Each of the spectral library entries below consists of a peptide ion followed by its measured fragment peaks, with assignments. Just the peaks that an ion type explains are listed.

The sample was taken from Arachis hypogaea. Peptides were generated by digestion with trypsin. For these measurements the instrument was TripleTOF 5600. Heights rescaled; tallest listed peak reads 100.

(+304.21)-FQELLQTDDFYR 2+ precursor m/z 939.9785
pico 136.074 intens. 2 (imm. Y); pico 175.122 intens. 5 (y1); pico 321.156 intens. 3 (y2-NH3); pico 424.281 intens. 2 (a1); pico 452.274 intens. 10 (b1); pico 485.247 intens. 11 (y3);
pico 580.337 intens. 2 (b2); pico 600.274 intens. 9 (y4); pico 816.366 intens. 3 (y6); pico 822.457 intens. 3 (b4); pico 935.549 intens. 4 (b5); pico 944.406 intens. 3 (y7);
pico 1299.611 intens. 3 (y10); pico 1427.682 intens. 3 (y11); pico 1878.943 intens. 100 (precursor)
Certainty: 0.99

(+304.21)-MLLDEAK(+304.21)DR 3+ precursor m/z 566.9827
pico 158.092 intens. 37 (y1-NH3); pico 175.119 intens. 100 (y1); pico 305.216 intens. 43 (whole tag); pico 408.255 intens. 43 (a1); pico 436.256 intens. 98 (b1); pico 461.767 intens. 53 (y5++);
pico 549.341 intens. 63 (b2); pico 777.456 intens. 78 (b4); pico 906.502 intens. 33 (b5); pico 922.540 intens. 28 (y5); pico 1263.731 intens. 41 (y8)
Certainty: 0.99

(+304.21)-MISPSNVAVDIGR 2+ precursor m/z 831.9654
pico 175.122 intens. 25 (y1); pico 232.139 intens. 14 (y2); pico 305.214 intens. 19 (whole tag); pico 345.227 intens. 97 (y3); pico 436.249 intens. 100 (b1); pico 460.249 intens. 16 (y4);
pico 549.336 intens. 27 (b2); pico 618.354 intens. 15 (b3-H2O); pico 636.369 intens. 31 (b3); pico 934.492 intens. 12 (b6); pico 1027.561 intens. 61 (y10); pico 1114.581 intens. 55 (y11);
pico 1227.666 intens. 22 (y12)
Certainty: 0.99

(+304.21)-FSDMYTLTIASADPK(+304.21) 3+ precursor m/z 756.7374
pico 136.075 intens. 20 (imm. Y); pico 305.213 intens. 8 (whole tag); pico 451.315 intens. 21 (y1); pico 539.306 intens. 6 (b2); pico 548.368 intens. 100 (y2); pico 654.338 intens. 47 (b3);
pico 663.400 intens. 5 (y3); pico 785.371 intens. 32 (b4); pico 821.462 intens. 5 (y5); pico 892.503 intens. 6 (y6); pico 948.441 intens. 23 (b5); pico 1031.479 intens. 18 (b6-H2O);
pico 1049.491 intens. 13 (b6); pico 1144.566 intens. 5 (b7-H2O); pico 1245.618 intens. 5 (b8-H2O); pico 1263.617 intens. 9 (b8)
Certainty: 0.99